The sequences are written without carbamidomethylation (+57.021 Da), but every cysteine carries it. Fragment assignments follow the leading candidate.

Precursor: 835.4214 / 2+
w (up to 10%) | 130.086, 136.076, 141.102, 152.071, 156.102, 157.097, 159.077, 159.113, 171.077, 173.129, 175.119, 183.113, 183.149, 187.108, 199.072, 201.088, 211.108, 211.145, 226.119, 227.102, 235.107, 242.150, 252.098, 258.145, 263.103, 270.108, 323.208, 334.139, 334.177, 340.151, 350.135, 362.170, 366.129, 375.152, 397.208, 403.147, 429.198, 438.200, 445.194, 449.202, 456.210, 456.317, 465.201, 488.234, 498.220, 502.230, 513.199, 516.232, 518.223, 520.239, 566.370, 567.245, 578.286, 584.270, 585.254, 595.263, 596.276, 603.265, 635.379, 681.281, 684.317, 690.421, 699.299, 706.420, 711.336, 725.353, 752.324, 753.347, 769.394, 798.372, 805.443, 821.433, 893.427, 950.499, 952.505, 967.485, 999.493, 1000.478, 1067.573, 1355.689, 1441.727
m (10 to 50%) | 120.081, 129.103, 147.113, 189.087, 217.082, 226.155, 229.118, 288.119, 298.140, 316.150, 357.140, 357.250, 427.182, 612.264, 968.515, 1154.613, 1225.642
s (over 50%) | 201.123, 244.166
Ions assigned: no assignments
Top hit: unknown
Precursor neutral mass: 1668.828 Da

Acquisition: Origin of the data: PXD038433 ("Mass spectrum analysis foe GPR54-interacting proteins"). The sample analysed here came from Mus musculus. Proteins were subjected to digestion with trypsin. Instrument used: Q Exactive. Fragmentation used: HCD.